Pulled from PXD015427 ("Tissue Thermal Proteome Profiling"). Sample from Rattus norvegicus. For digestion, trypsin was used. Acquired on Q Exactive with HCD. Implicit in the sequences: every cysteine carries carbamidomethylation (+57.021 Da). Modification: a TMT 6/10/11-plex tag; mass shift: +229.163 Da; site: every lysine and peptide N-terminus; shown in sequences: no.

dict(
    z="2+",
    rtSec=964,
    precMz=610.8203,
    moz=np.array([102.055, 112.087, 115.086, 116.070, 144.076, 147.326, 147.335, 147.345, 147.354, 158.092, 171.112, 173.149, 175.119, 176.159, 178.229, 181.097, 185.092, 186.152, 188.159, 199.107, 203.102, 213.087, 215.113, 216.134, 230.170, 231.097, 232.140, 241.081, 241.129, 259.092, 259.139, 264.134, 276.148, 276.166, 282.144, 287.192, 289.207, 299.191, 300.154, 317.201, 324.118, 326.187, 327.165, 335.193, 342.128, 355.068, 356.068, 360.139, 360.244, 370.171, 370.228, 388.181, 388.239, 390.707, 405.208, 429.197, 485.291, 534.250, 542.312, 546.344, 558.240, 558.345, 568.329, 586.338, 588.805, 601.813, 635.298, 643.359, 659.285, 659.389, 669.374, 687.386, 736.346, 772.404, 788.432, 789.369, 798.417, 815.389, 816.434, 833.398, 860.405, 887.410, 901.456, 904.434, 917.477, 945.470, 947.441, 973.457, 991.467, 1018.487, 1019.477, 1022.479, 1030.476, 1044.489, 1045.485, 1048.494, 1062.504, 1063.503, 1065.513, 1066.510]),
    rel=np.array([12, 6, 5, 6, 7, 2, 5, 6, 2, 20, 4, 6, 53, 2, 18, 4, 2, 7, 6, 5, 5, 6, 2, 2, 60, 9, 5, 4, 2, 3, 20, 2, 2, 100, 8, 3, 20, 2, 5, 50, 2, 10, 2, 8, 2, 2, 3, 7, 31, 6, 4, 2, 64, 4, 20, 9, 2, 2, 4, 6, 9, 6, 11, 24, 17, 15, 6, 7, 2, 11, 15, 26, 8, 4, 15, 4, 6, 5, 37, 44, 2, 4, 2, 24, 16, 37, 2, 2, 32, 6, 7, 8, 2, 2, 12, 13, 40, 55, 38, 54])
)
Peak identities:
- 175.119: y1
- 276.166: y2
- 405.208: y3
- 534.250: y4
- 635.298: y5
- 736.346: y6
- 833.398: y7
- 904.434: y8
- 317.201: b1
- 388.239: b2
- 485.291: b3
- 586.338: b4
- 687.386: b5
- 816.434: b6
- 945.470: b7
- 158.092: y1-NH3
- 259.139: y2-NH3
- 388.181: y3-NH3
- 815.389: y7-H2O
- 887.410: y8-NH3
- 370.228: b2-H2O
- 568.329: b4-H2O
- 669.374: b5-H2O
- 798.417: b6-H2O
- 289.207: a1
- 360.244: a2
- 558.345: a4
- 659.389: a5
- 788.432: a6
- 917.477: a7
- 601.813: precursor-H2O²⁺
- 171.112: internal PT-CO
- 181.097: internal PT-H2O
- 185.092: internal TT-H2O
- 199.107: internal PT
- 203.102: internal TT
- 213.087: internal TE-H2O
- 231.097: internal TE
- 241.081: internal EE-H2O
- 259.092: internal EE
- 282.144: internal PTT-H2O
- 300.154: internal PTT
- 342.128: internal TEE-H2O
- 360.139: internal TEE
- 429.197: internal PTTE
- 558.240: internal PTTEE
- 659.285: internal PTTEET
- 102.055: immonium E
- 112.087: immonium R-NH3
- 230.170: intact tag
Proposed sequence: SAPTTEETR (prob. 99%)
Elemental formula: C47[13C]4H86N13[15N]O20
Error: +1.1 ppm
Share of listed intensity explained: 66%
Cleavages seen: 8 of 8
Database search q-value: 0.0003
Observed mass: 1219.626 Da
Residues whose order the peaks leave open: none